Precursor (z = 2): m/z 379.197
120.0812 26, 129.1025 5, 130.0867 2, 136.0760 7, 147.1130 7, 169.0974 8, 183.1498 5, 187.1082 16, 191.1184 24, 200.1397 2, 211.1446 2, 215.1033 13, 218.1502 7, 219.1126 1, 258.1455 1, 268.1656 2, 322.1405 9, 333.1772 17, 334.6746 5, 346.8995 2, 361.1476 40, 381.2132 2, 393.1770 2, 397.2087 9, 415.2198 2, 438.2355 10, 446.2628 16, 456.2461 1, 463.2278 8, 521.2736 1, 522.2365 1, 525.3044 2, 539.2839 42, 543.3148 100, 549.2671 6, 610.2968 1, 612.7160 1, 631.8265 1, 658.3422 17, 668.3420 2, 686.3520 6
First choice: AFTGYAK
Conf.: 0.99
PTMs: none
Elemental formula: C36H52N8O10
Observed mass: 756.379 Da
Residues the ladder does not order: none
Peak assignments:
120.0812 26 = F immonium, 129.1025 5 = y1-H2O, 130.0867 2 = y1-NH3, 136.0760 7 = Y immonium, 147.1130 7 = y1, 169.0974 8 = none, 183.1498 5 = none, 187.1082 16 = none, 191.1184 24 = a2, 200.1397 2 = y2-H2O, 211.1446 2 = none, 215.1033 13 = none, 218.1502 7 = y2, 219.1126 1 = b2, 258.1455 1 = none, 268.1656 2 = none, 322.1405 9 = int TGY, 333.1772 17 = none, 334.6746 5 = y6-H2O^2+, 346.8995 2 = none, 361.1476 40 = none, 381.2132 2 = y3, 393.1770 2 = int TGYA, 397.2087 9 = none, 415.2198 2 = none, 438.2355 10 = y4, 446.2628 16 = none, 456.2461 1 = none, 463.2278 8 = none, 521.2736 1 = y5-H2O, 522.2365 1 = b5-H2O, 525.3044 2 = none, 539.2839 42 = y5, 543.3148 100 = none, 549.2671 6 = none, 610.2968 1 = none, 612.7160 1 = none, 631.8265 1 = none, 658.3422 17 = none, 668.3420 2 = y6-H2O, 686.3520 6 = y6

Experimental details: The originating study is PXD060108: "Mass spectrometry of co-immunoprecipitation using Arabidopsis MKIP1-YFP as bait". The sample material stems from Arabidopsis thaliana. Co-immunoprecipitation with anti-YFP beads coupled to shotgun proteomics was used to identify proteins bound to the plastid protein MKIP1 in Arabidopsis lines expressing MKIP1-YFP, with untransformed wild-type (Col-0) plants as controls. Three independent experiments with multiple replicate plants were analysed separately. Sample details: strain: Col-0; extract: anti-YFP co-immunoprecipitate. The sample was digested using trypsin. Spectrometer: Q Exactive. Processing: isotope clusters collapsed and converted to charge 1; other peaks left as measured.